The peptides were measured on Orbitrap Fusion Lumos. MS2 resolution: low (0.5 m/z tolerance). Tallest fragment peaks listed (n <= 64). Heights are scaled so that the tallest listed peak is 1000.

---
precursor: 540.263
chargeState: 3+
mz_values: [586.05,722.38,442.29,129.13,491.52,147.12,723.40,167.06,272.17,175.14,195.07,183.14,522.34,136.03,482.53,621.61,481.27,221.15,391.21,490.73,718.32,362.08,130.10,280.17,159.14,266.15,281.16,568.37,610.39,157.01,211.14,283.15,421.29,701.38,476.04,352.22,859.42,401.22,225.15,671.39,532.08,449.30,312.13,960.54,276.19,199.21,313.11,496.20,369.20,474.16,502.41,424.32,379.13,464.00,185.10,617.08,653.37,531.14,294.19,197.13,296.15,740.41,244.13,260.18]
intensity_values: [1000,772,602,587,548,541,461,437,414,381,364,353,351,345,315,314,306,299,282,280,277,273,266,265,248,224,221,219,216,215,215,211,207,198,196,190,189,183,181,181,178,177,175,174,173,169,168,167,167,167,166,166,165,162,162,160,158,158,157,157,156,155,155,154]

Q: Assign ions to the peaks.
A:
- 175.14: y1
- 401.22: y3
- 722.38: y6
- 859.42: y7
- 960.54: y8
- 586.05: y10++
- 391.21: y10+++
- 621.61: y11++
- 482.53: b13+++
- 183.14: b2-H3PO4
- 280.17: b3-H3PO4
- 449.30: b4 or b8++
- 723.40: y6 13C

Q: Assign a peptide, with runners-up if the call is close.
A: LS(ph)PAPLTHPSHPER, almost certain, 99%

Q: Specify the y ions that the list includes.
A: y1, y3, y6, y7, y8, y10 and y11.

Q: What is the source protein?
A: Transmembrane protein 131 (Tmem131, O70472), residues 1317 to 1330.

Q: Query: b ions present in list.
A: b13.